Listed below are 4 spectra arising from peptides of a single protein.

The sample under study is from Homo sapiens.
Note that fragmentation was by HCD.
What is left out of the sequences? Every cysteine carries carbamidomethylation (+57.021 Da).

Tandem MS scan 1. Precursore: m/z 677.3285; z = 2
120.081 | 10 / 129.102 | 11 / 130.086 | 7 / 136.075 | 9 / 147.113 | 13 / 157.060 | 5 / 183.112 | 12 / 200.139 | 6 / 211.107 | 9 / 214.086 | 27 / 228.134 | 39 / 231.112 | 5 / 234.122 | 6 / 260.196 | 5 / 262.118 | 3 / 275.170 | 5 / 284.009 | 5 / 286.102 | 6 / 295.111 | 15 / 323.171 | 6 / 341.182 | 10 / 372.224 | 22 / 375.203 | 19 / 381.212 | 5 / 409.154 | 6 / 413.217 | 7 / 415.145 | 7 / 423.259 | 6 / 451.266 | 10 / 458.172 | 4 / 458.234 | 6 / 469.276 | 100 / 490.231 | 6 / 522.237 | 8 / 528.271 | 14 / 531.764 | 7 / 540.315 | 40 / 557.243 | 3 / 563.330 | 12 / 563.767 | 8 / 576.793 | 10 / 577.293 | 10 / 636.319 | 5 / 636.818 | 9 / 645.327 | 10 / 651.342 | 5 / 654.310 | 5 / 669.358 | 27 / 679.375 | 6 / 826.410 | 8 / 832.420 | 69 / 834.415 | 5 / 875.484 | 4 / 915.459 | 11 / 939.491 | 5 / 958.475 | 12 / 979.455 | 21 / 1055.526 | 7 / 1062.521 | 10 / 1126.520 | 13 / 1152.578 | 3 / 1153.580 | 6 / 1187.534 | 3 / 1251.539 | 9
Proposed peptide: LNFM(ox)YEAPPGAK (almost certain, 99%)
Assignments:
- 120.081: Imm-F
- 129.102: y(1)-H2O
- 130.086: y(1)-NH3
- 136.075: Imm-Y
- 147.113: y(1)
- 200.139: a(2)
- 211.107: b(2)-NH3
- 228.134: b(2)
- 234.122: internal-NF-CO
- 262.118: internal-NF
- 275.170: y(3)
- 295.111: internal-FM(ox)
- 323.171: internal-APPG
- 372.224: y(4)
- 375.203: b(3)
- 409.154: internal-NFM(ox)
- 458.172: internal-FM(ox)Y
- 458.234: y(9)-CH4SO++
- 469.276: y(5)
- 490.231: y(9)++
- 522.237: b(4)
- 531.764: y(10)-CH4SO++
- 540.315: y(6)
- 563.767: y(10)++
- 645.327: p-CH4SO++
- 651.342: y(7)-H2O
- 669.358: y(7)
- 832.420: y(8)
- 915.459: y(9)-CH4SO
- 979.455: y(9)
- 1062.521: y(10)-CH4SO
- 1126.520: y(10)

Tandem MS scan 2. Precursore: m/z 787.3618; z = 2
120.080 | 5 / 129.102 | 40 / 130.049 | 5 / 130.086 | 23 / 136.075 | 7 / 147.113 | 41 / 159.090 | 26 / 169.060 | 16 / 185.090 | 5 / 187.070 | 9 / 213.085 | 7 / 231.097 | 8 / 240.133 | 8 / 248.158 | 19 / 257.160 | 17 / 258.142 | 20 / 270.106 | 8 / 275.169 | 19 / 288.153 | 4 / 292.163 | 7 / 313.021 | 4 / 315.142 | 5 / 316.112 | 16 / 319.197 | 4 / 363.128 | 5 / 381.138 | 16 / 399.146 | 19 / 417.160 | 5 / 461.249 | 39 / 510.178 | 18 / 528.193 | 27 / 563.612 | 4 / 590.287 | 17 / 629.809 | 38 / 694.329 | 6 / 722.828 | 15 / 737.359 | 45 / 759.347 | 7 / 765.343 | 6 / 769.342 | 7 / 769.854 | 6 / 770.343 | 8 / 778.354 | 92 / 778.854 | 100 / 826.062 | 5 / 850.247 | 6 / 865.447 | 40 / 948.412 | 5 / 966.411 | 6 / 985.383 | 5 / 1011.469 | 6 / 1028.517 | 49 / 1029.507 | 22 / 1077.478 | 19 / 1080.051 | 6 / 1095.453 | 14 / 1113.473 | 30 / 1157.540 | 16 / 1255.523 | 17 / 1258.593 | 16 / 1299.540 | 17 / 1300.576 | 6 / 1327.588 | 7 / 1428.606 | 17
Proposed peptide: EGETEYKFEWQK (almost certain, 99%)
Assignments:
- 120.080: Imm-F
- 129.102: y(1)-H2O
- 130.086: y(1)-NH3
- 136.075: Imm-Y
- 147.113: y(1)
- 159.090: Imm-W
- 169.060: b(2)-H2O
- 187.070: b(2)
- 213.085: internal-ET-H2O
- 231.097: internal-ET
- 257.160: y(2)-H2O
- 258.142: y(2)-NH3
- 275.169: y(2)
- 292.163: internal-YK
- 315.142: internal-WQ
- 316.112: b(3)
- 399.146: b(4)-H2O
- 417.160: b(4)
- 461.249: y(3)
- 528.193: b(5)-H2O
- 590.287: y(4)
- 629.809: y(9)++
- 694.329: y(10)++
- 722.828: y(11)++
- 737.359: y(5)
- 778.354: p-H2O++
- 778.854: p-NH3++
- 865.447: y(6)
- 966.411: b(8)-H2O
- 1011.469: y(7)-NH3
- 1028.517: y(7)
- 1095.453: b(9)-H2O
- 1113.473: b(9)
- 1157.540: y(8)
- 1258.593: y(9)
- 1299.540: b(10)

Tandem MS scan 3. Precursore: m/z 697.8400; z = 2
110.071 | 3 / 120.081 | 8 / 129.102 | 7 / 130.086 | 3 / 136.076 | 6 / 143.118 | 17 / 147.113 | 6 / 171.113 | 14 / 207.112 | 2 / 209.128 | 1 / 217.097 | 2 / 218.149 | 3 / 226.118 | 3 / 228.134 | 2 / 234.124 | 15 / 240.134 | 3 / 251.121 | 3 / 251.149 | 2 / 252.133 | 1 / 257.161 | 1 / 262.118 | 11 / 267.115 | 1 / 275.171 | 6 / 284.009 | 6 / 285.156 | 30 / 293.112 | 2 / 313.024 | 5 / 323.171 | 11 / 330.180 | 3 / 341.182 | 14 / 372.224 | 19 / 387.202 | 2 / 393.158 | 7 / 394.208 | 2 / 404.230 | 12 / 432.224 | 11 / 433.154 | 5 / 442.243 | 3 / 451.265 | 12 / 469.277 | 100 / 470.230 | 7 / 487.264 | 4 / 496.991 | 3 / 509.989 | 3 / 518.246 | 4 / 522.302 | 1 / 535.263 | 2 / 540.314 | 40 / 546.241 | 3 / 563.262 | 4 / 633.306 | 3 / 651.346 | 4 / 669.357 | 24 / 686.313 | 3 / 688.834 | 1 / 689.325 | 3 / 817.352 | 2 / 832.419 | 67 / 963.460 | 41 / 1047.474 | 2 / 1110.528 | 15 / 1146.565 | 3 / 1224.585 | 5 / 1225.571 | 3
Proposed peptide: GLNFMYEAPPGAK (almost certain, 99%)
Assignments:
- 120.081: Imm-F
- 129.102: y(1)-H2O
- 130.086: y(1)-NH3
- 136.076: Imm-Y
- 143.118: a(2)
- 147.113: y(1)
- 171.113: b(2)
- 218.149: y(2)
- 226.118: internal-PGA
- 228.134: internal-LN
- 234.124: internal-NF-CO
- 252.133: internal-PPG
- 257.161: a(3)
- 262.118: internal-NF
- 275.171: y(3)
- 285.156: b(3)
- 293.112: internal-YE
- 323.171: internal-APPG
- 372.224: y(4)
- 393.158: internal-NFM
- 404.230: a(4)
- 432.224: b(4)
- 469.277: y(5)
- 540.314: y(6)
- 546.241: b(5)-NH3
- 563.262: b(5)
- 651.346: y(7)-H2O
- 669.357: y(7)
- 688.834: p-H2O++
- 689.325: p-NH3++
- 832.419: y(8)
- 963.460: y(9)
- 1110.528: y(10)

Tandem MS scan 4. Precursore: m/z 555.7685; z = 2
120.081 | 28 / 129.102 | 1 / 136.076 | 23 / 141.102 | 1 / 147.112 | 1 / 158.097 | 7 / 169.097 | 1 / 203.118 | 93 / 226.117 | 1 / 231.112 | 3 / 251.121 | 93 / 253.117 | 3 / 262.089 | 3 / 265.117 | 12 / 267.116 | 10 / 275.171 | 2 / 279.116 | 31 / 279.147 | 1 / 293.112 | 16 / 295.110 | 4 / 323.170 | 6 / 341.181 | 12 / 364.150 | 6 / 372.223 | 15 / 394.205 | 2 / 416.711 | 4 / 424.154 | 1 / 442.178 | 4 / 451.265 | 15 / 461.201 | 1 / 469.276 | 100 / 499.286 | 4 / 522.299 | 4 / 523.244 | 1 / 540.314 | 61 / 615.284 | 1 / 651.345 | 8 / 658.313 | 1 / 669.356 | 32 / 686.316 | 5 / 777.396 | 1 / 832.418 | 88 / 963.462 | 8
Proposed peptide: FMYEAPPGAK (almost certain, 99%)
Assignments:
- 120.081: Imm-F
- 129.102: y(1)-H2O
- 136.076: Imm-Y
- 141.102: internal-AP-CO
- 147.112: y(1)
- 169.097: internal-AP
- 226.117: internal-PGA
- 251.121: a(2)
- 265.117: internal-YE-CO
- 267.116: internal-MY-CO
- 275.171: y(3)
- 279.116: b(2)
- 293.112: internal-YE
- 295.110: internal-MY
- 323.170: internal-APPG
- 364.150: internal-YEA
- 372.223: y(4)
- 416.711: y(8)++
- 424.154: internal-MYE
- 442.178: b(3)
- 461.201: internal-YEAP
- 469.276: y(5)
- 540.314: y(6)
- 651.345: y(7)-H2O
- 669.356: y(7)
- 832.418: y(8)
- 963.462: y(9)

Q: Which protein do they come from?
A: Corepressor interacting with RBPJ 1 (CIR1, Q86X95).

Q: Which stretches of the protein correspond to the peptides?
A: GLNFMYEAPPGAK (67-79), LNFMYEAPPGAK (68-79), FMYEAPPGAK (70-79), EGETEYKFEWQK (89-100).

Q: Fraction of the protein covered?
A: The covered part amounts to 25 of 450 residues (6%).